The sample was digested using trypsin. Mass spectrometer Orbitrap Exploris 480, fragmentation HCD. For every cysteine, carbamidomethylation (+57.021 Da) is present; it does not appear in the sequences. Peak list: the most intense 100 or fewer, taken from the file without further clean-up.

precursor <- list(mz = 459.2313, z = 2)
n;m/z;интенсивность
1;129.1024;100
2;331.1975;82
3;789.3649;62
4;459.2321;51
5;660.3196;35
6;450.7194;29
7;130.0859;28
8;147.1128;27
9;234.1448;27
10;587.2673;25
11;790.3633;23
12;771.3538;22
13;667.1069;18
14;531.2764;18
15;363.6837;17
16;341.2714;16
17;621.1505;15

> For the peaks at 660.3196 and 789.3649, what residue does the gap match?
A residue mass of 129.0426, that of glutamate (E), matches the observed gap of 129.0453.

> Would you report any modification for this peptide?
No, none to report.

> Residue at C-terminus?
Lysine, symbol K.

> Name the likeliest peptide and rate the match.
KEEAEPSK 99%

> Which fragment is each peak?
y1 (147.1128), y2 (234.1448), y3 (331.1975), y5 (531.2764), y6 (660.3196), y7 (789.3649), b5 (587.2673), b7 (771.3538), y1-H2O (129.1024), y1-NH3 (130.0859), precursor-NH3 2+ (450.7194), precursor 2+ (459.2321), y7 isotope (790.3633)

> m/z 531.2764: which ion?
Ion y5 is the peak at m/z 531.2764: the last 5 residues (AEPSK), charge 1+.